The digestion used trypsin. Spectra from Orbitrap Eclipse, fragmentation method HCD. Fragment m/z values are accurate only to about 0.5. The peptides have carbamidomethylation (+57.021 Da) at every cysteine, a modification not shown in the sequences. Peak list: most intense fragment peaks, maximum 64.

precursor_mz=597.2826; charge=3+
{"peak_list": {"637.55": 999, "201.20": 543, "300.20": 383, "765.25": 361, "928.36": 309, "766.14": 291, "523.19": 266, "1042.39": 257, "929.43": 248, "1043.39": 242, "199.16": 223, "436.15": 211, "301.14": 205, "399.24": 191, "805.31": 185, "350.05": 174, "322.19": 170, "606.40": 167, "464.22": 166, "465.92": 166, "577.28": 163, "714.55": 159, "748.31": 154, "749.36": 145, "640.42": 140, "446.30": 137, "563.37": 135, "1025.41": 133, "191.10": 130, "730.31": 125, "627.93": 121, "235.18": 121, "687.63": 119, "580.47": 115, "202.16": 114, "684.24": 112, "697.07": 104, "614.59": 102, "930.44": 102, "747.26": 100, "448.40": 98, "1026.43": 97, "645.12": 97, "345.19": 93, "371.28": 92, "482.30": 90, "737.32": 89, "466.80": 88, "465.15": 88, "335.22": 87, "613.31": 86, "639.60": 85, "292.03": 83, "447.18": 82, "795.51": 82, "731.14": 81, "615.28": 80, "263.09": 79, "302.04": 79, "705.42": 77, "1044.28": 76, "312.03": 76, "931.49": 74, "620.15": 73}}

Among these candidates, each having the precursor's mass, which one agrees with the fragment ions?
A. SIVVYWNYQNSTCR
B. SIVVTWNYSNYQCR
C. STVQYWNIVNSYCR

Which one? A, SIVVYWNYQNSTCR.

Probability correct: 0.99
Peak labels:
b2+ 201.20
b3+ 300.20
y2+ 335.22
a4+ 371.28
b4+ 399.24
y3+ 436.15
y4+ 523.19
b9++ 577.28
y5-NH3+ 620.15
y6-H2O+ 747.26
b6+ or y6-NH3+ 748.31
y6+ 765.25
y12++ 795.51
y7+ 928.36
b8+ or y8-NH3+ 1025.41
y8+ 1042.39